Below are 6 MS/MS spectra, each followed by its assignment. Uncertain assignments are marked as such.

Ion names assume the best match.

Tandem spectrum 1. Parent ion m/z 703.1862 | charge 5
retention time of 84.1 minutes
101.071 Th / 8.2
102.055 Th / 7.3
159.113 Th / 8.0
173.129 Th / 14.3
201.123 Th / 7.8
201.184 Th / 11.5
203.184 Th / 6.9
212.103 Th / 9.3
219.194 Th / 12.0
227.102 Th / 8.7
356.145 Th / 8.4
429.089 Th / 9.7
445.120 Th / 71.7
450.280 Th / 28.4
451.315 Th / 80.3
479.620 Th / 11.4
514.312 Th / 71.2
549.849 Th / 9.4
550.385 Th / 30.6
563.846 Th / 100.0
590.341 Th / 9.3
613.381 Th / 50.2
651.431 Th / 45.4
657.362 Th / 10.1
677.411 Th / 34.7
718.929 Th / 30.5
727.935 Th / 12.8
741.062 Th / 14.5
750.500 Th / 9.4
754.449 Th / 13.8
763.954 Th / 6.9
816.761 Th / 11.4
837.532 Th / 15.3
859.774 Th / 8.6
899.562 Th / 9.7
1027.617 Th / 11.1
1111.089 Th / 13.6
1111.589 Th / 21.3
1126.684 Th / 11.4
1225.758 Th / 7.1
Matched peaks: 451.32 = y1 +K(+304.21), 550.39 = y2 +V, 651.43 = y3 +T, 750.50 = y4 +V, 837.53 = y5 +S, 657.36 = y9²⁺, 899.56 = b5, 450.28 = b5²⁺, 1027.62 = b6 +Q, 514.31 = b6²⁺, 1126.68 = b7 +V, 563.85 = b7²⁺, 1225.76 = b8 +V, 613.38 = b8²⁺, 677.41 = b9²⁺ +Q, 727.94 = b10²⁺ +T, 718.93 = b10-H2O²⁺, 754.45 = b11-H2O²⁺, 173.13 = int. LS-CO, 201.12 = int. LS, 101.07 = immonium Q, 102.06 = immonium E
Candidate: (+304.21)-RPLIDQVVQTALSETQDPEEVSVTVK(+304.21) with a sodium ion in place of a proton (+21.982 Da); the site is not settled
Chance of being right: 0.40
Runners-up: something unlisted, probability 0.60

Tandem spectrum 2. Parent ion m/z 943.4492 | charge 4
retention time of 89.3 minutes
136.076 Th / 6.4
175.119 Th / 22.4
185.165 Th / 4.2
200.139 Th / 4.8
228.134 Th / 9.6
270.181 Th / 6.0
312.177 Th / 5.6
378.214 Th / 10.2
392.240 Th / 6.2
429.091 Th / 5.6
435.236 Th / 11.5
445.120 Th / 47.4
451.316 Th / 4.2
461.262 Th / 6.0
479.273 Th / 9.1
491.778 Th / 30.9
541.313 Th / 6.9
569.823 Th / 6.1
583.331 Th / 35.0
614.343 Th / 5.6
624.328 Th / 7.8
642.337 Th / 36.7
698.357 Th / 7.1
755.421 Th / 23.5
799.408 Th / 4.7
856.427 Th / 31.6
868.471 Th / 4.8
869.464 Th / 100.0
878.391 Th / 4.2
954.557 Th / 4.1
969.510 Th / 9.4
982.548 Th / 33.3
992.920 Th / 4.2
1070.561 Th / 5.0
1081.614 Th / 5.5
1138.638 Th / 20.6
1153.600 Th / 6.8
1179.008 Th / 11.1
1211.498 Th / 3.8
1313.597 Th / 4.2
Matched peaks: 175.12 = y1 +R, 312.18 = y2 +H, 583.33 = y5 +SAL, 698.36 = y6 +D, 799.41 = y7 +T, 856.43 = y8 +G, 969.51 = y9 +I, 1070.56 = y10 +T, 878.39 = y24³⁺, 392.24 = b1 +(+304.21)-S, 479.27 = b2 +S, 642.34 = b3 +Y, 755.42 = b4 +L, 869.46 = b5 +N, 982.55 = b6 +I, 1081.61 = b7 +V, 1138.64 = b8 +G, 1153.60 = y11-CH4SO, 461.26 = b2-H2O, 624.33 = b3-H2O, 614.34 = a3, 954.56 = a6, 200.14 = int. LN-CO, 228.13 = int. LN, 270.18 = int. IVG, 136.08 = immonium Y
Candidate: (+304.21)-SSYLNIVGLVGSIDNDFC(+57.02)GTDM(+15.99)TIGTDSALHR, carrying a sodium ion in place of a proton (+21.982 Da) at an undetermined site
Chance of being right: 0.90
Runners-up: n/a

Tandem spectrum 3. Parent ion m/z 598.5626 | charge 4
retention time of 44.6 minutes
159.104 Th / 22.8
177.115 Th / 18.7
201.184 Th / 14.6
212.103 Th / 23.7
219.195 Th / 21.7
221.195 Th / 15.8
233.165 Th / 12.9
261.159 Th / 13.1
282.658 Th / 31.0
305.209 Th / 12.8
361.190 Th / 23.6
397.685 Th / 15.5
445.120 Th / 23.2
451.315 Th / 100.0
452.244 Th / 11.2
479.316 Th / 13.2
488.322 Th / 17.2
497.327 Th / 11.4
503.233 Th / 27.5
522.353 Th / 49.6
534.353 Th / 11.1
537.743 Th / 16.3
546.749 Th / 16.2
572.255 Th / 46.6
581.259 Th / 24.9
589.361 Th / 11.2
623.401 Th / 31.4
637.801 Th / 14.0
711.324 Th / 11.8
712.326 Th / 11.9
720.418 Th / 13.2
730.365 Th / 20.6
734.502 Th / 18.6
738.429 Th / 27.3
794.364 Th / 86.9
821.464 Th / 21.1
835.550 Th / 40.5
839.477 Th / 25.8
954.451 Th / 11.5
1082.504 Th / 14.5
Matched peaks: 451.32 = y1 +K(+304.21), 522.35 = y2 +A, 623.40 = y3 +T, 738.43 = y4 +D, 839.48 = y5 +T, 452.24 = b1 +(+304.21)-M(+15.99), 794.36 = b5, 720.42 = y4-H2O, 821.46 = y5-H2O, 730.37 = b5-CH4SO, 305.21 = intact tag
Candidate: (+304.21)-M(+15.99)SASD(-18.01)PNSSIFLTDTAK(+304.21)
Chance of being right: 0.15
Runners-up: (+304.21)-M(+15.99)S(-18.01)ASDPNSSIFLTDTAK(+304.21), probability 0.10; (+304.21)-M(+15.99)SAS(-18.01)DPNSSIFLTDTAK(+304.21), probability 0.10; something unlisted, probability 0.65

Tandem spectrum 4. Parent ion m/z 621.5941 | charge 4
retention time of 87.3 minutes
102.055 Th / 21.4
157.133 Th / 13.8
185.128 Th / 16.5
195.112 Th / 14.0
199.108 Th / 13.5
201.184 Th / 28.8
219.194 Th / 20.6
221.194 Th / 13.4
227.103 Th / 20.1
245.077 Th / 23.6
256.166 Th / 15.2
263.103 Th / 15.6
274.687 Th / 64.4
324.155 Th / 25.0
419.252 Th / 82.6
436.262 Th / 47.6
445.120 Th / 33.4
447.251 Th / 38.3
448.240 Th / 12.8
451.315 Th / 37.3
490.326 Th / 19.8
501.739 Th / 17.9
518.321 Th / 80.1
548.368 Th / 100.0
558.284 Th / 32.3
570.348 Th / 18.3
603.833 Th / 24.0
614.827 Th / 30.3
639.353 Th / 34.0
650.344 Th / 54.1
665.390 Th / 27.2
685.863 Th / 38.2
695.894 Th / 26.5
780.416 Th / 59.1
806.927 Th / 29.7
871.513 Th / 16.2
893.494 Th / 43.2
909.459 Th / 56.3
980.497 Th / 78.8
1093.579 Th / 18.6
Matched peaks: 451.32 = y1 +K(+304.21), 548.37 = y2 +P, 274.69 = y2²⁺, 871.51 = y5 +PPE, 436.26 = y5²⁺, 603.83 = y8²⁺ +ALE(+21.98), 639.35 = y9²⁺ +A, 695.89 = y10²⁺ +L, 419.25 = b1 +(+304.21)-N, 518.32 = b2 +V, 665.39 = b3 +F, 780.42 = b4 +D, 909.46 = b5 +E, 980.50 = b6 +A, 1093.58 = b7 +I, 490.33 = a2, 157.13 = int. AI-CO, 185.13 = int. AI, 195.11 = int. PP, 199.11 = int. PE-CO, 227.10 = int. PE, 245.08 = int. DE, 256.17 = int. LAA, 263.10 = int. FD, 324.16 = int. PPE, 102.06 = immonium E
Candidate: (+304.21)-NVFDEAILAALEPPEPK(+304.21) and a sodium ion in place of a proton (+21.982 Da), position not fixed by the fragments
Chance of being right: 0.90
Runners-up: n/a

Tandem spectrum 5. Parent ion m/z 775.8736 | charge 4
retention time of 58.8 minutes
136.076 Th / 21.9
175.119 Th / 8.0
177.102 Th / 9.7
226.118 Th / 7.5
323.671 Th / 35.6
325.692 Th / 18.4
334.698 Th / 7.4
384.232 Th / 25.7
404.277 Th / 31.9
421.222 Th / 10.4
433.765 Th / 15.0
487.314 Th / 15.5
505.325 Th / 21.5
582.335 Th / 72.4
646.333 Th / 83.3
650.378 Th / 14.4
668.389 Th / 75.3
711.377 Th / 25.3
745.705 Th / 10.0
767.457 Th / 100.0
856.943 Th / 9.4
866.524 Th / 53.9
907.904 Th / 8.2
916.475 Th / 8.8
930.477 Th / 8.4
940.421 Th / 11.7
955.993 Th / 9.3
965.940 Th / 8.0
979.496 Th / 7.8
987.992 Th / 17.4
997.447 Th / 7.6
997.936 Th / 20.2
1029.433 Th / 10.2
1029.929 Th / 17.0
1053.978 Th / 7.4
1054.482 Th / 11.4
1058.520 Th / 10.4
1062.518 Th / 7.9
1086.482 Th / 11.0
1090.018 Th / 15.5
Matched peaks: 175.12 = y1 +R, 421.22 = y3 +VM(+15.99), 646.33 = y5 +PQ, 323.67 = y5²⁺, 404.28 = b1 +(+304.21)-V, 505.33 = b2 +T, 668.39 = b3 +Y, 767.46 = b4 +V, 866.52 = b5 +V, 1090.02 = b16²⁺, 582.34 = y5-CH4SO, 711.38 = y6-CH4SO, 487.31 = b2-H2O, 650.38 = b3-H2O, 226.12 = int. PQ, 136.08 = immonium Y
Candidate: (+304.21)-VTYVVLDEADRMFDM(+31.99)GFEPQVM(+15.99)R
Chance of being right: 0.25
Runners-up: (+304.21)-VTYVVLDEADRM(+31.99)FDMGFEPQVM(+15.99)R, probability 0.10; something unlisted, probability 0.65

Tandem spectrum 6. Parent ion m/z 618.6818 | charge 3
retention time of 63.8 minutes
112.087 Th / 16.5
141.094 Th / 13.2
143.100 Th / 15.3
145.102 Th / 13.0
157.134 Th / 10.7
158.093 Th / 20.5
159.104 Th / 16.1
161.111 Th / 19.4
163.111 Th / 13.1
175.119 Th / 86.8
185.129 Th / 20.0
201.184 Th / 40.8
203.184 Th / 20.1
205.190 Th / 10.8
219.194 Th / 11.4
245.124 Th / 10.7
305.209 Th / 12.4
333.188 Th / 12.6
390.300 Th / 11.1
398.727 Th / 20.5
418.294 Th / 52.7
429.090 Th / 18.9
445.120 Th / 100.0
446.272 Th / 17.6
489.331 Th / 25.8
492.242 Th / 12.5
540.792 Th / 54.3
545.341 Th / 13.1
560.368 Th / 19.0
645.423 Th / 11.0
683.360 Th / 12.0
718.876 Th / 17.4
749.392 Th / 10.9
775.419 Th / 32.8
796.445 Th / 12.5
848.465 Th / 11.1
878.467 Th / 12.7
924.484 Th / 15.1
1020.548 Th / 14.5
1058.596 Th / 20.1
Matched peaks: 175.12 = y1 +R, 333.19 = y3 +AS, 446.27 = y4 +L, 545.34 = y5 +V, 1058.60 = y10, 683.36 = y13²⁺ +AVD(+21.98), 718.88 = y14²⁺ +A, 418.29 = b1 +(+304.21)-L, 489.33 = b2 +A, 560.37 = b3 +A, 796.45 = b5 +VD(+21.98), 158.09 = y1-NH3, 245.12 = y2-NH3, 390.30 = a1, 112.09 = immonium R-NH3, 305.21 = intact tag
Candidate: (+304.21)-LAAVDATVNQVLASR with a sodium ion in place of a proton (+21.982 Da); the site is not settled
Chance of being right: 0.90
Runners-up: n/a

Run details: The origin of the sample is Rattus rattus. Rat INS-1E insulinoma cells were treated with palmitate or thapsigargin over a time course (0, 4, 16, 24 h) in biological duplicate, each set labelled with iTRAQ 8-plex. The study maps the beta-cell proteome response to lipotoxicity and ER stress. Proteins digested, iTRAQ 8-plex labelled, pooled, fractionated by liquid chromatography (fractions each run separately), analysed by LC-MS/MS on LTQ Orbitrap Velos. The proteins had been digested by trypsin. Instrument: LTQ Orbitrap Velos (fragmentation by HCD).